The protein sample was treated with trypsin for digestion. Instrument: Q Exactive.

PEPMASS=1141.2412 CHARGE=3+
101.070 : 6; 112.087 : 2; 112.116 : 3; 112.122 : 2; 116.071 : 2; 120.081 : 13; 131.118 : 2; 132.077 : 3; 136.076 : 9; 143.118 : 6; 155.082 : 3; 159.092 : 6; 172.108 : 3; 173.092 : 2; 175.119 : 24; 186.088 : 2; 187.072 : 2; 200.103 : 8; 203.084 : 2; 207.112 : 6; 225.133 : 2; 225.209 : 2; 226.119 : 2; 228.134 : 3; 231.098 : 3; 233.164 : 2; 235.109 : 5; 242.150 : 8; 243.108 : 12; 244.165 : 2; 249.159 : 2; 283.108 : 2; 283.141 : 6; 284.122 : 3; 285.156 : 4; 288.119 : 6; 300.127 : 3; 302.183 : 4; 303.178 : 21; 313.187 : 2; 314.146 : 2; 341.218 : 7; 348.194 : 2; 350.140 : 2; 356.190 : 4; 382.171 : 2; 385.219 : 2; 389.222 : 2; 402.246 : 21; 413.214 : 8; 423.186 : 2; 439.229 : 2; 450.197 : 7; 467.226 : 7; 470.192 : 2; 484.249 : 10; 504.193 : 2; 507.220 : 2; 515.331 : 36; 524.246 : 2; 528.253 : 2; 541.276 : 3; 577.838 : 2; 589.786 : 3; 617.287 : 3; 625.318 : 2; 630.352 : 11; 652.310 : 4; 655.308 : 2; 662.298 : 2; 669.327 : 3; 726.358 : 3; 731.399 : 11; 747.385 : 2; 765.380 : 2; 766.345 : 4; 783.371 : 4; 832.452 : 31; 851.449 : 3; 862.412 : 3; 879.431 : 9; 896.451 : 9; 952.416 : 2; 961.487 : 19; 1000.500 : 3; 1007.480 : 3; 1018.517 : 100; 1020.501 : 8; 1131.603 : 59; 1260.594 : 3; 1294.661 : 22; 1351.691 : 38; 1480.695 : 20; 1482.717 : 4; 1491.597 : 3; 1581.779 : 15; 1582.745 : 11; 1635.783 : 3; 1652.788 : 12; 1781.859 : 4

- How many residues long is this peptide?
  Residue count: 32.

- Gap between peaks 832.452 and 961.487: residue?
  Between the peaks lies a gap of 129.035, matching glutamate (E), for which the residue mass is 129.043.

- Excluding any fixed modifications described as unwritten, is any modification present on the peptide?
  No, nothing to report.

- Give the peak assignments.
  175.119 y1 | 303.178 y2 | 402.246 y3 | 515.331 y4 | 630.352 y5 | 731.399 y6 | 832.452 y7 | 961.487 y8 | 1018.517 y9 | 1131.603 y10 | 1351.691 y12 | 1581.779 y14 | 1652.788 y15 | 285.156 b3 | 413.214 b4 | 484.249 b5 | 541.276 b6 | 669.327 b7 | 783.371 b8 | 896.451 b9 | 1294.661 b13 | 385.219 y3-NH3 | 1000.500 y9-H2O | 1635.783 y15-NH3 | 467.226 b5-NH3 | 524.246 b6-NH3 | 652.310 b7-NH3 | 766.345 b8-NH3 | 879.431 b9-NH3 | 1007.480 b10-NH3 | 143.118 a2 | 155.082 int(AT-H2O) | 172.108 int(QA-CO) | 173.092 int(AT) | 186.088 int(GQ) | 187.072 int(EG) | 200.103 int(QA) | 207.112 int(SF-CO) | 228.134 int(LN) | 231.098 int(TE) | 235.109 int(SF) | 242.150 int(IQ) | 243.108 int(NQ) | 288.119 int(TEG) | 313.187 int(IQA) | 314.146 int(NQA) | 341.218 int(IVQ) | 348.194 int(SFI) | 356.190 int(LNQ) | 101.070 imm. Q | 112.087 imm. R-NH3 | 120.081 imm. F | 136.076 imm. Y

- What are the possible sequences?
  GLNQAGQNIQNGVSFIQATEGYLGETTDIVQR
Reliability: confident
Runners-up: nothing close

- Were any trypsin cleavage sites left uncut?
  None.

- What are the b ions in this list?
  b3, b4, b5, b6, b7, b8, b9 and b13.

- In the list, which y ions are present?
  y1, y2, y3, y4, y5, y6, y7, y8, y9, y10, y12, y14 and y15.

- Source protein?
  Flagellin (TPE_2206, S5ZWC7, Treponema pedis), residues 52 to 83.